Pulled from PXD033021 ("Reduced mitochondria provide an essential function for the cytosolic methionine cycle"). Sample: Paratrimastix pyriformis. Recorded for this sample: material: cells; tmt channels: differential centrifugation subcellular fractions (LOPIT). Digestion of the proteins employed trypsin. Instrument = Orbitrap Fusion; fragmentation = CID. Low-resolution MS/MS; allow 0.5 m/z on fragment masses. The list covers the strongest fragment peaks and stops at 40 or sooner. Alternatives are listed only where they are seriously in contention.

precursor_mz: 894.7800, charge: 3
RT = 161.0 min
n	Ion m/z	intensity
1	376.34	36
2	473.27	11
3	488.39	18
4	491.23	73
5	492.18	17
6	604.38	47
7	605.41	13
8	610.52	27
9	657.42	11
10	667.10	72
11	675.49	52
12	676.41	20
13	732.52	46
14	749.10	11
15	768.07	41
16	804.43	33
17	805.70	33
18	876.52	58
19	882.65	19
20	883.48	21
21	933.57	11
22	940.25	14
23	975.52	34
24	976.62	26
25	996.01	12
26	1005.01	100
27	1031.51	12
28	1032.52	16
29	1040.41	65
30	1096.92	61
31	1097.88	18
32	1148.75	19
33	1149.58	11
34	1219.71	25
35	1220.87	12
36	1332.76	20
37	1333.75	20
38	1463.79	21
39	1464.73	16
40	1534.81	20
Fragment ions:
- 376.34: y(1)
- 473.27: y(2)-H2O or b(2)-NH3
- 488.39: b(7)++
- 491.23: y(2)
- 492.18: y(2) 13C
- 604.38: y(3)
- 605.41: y(3) 13C
- 610.52: y(9)++ or b(9)++
- 657.42: y(4)-H2O
- 667.10: b(10)++
- 675.49: y(4)
- 732.52: b(11)++ or y(11)++
- 768.07: b(12)++
- 804.43: y(5)
- 876.52: b(6)
- 940.25: b(15)++
- 975.52: b(7)
- 976.62: b(7) 13C
- 1040.41: b(17)++
- 1096.92: b(18)++ or y(18)++
- 1148.75: y(8)
- 1149.58: y(8) 13C
- 1219.71: y(9)
- 1220.87: y(9) 13C
- 1332.76: b(10)
- 1333.75: b(10) 13C
- 1463.79: y(11) or b(11)
- 1534.81: b(12)
Ranked matches: {"[TMT6plex]-EMSVEAVDELMADTQEAIDK[TMT6plex]": "99%"}
PTMs: a TMT 6/10/11-plex tag on the N-terminus and a TMT 6/10/11-plex tag on K20 | Elemental formula: C107[13C]8H190N24[15N]2O42S2 | Monoisotopic mass: 2681.3181 Da | Share of listed intensity explained: 76% | Bond coverage: 10 of 19 | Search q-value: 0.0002 | Order not shown by the fragments: E1-A6, D8-L10, D13-Q15